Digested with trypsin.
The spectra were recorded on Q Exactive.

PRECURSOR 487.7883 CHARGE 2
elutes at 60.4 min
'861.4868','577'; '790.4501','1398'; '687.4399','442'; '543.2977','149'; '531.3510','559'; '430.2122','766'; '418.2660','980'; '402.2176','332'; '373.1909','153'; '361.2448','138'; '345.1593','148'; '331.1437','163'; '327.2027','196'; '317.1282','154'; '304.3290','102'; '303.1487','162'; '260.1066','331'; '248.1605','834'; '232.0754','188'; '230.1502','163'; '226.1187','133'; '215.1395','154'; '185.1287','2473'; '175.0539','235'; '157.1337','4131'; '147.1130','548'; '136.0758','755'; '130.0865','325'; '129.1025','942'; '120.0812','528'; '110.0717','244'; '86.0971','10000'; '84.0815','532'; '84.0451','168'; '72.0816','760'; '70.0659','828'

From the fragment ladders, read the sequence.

Since the precursor at m/z 487.7883 has charge 2+, its neutral mass is 973.562 Da.

y ions in order from the C-terminus, measured from water plus a proton (19.018):
y1 147.1130: +128.0952 = K
y2 248.1605: +101.0475 = T
y3 361.2448: +113.0843 = L/I
y4 418.2660: +57.0212 = G
y5 531.3510: +113.0850 = L/I
y 687.4399: +156.0889 = a gap that could be R, or G + V
y 790.4501: +103.0102 = C
y 861.4868: +71.0367 = A
What is left from the last y ion to MH+: 113.08 = L/I

The b ions, taken from the N-terminus, build up from a proton (1.007):
b2 185.1287: +184.1214 = a gap that could be A + L/I
b 345.1593: +160.0306 = a mass that would fit C(+57.02)

Given the precursor mass, the b ion at 345.1593 and the y ion at 687.4399 break bonds that are 57.02 apart: G
Given the precursor mass, the b ion at 345.1593 and the y ion at 531.3510 break bonds that are 99.07 apart: V

Match: LACGVIGITK, calculated mass 973.563 Da. Telling L from I takes more than these masses.

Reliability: 0.99
Labelled peaks:
y1: 147.1130
y2: 248.1605
y3: 361.2448
y4: 418.2660
y5: 531.3510
y7: 687.4399
y8: 790.4501
y9: 861.4868
b2: 185.1287
b4: 345.1593
y1-H2O: 129.1025
y1-NH3: 130.0865
y2-H2O: 230.1502
a2: 157.1337
int(AC): 175.0539
int(IT): 215.1395
int(ACG): 232.0754
int(CGV): 260.1066
int(GVIG): 327.2027
int(ACGV): 331.1437
int(CGVI): 373.1909
imm(V): 72.0816
imm(K-NH3): 84.0815
imm(L/I): 86.0971